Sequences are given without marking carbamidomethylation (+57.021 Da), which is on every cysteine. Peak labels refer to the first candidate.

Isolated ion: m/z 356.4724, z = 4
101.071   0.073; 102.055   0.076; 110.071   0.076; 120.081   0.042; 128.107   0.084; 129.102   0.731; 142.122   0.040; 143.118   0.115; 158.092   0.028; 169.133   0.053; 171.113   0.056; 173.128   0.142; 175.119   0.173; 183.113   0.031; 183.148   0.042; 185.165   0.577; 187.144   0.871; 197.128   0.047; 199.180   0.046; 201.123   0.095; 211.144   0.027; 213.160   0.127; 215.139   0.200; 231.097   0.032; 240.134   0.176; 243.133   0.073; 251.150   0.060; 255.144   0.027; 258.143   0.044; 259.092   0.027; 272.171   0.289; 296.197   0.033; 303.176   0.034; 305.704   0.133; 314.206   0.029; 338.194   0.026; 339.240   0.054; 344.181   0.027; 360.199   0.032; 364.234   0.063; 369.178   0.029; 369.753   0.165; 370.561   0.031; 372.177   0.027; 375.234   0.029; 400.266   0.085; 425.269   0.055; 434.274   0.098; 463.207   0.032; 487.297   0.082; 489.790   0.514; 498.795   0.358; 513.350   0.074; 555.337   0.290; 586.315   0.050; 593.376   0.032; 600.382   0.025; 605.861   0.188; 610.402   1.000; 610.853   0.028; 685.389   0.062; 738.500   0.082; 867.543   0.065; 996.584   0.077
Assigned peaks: [(102.06, "imm. E"), (158.09, "y1-NH3"), (173.13, "int VT-CO"), (175.12, "y1"), (183.11, "int VT-H2O"), (183.15, "int PL-CO"), (185.17, "a2"), (187.14, "int TI-CO"), (197.13, "int TI-H2O"), (201.12, "int VT"), (211.14, "int PL"), (213.16, "b2"), (215.14, "int TI"), (231.10, "int EE-CO"), (240.13, "int EK-H2O"), (243.13, "int IE"), (255.14, "y2-NH3"), (258.14, "int EK"), (259.09, "int EE"), (272.17, "y2"), (296.20, "b3-H2O"), (305.70, "y5 2+"), (314.21, "b3"), (339.24, "int KPL"), (344.18, "int TIE"), (369.75, "y6 2+"), (370.56, "y9 3+"), (372.18, "int IEE"), (400.27, "y3"), (425.27, "y7-H2O 2+"), (434.27, "y7 2+"), (489.79, "y8-H2O 2+"), (498.80, "y8 2+"), (513.35, "y4"), (555.34, "y9 2+"), (593.38, "y5-NH3"), (605.86, "y10 2+"), (610.40, "y5"), (738.50, "y6"), (867.54, "y7"), (996.58, "y8")]
Sequences that fit:
1. LVTIEEKPLKPR [99%]
Chemical formula: C65H115N17O18 | Monoisotopic mass: 1421.8606 Da | Bonds covered: 10 of 11 | Protein: Glucose-1-phosphate thymidylyltransferase (RAM_02950, A0A9R0NR76) | Location: 154-165 | Protein's organism: Amycolatopsis mediterranei | Observed mass: 1421.860 Da | Residues whose order the peaks leave open: L1-V2

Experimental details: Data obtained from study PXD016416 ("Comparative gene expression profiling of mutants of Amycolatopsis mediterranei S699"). The sample is from Amycolatopsis mediterranei S699. The digest was prepared with trypsin. The peptides were measured on Q Exactive.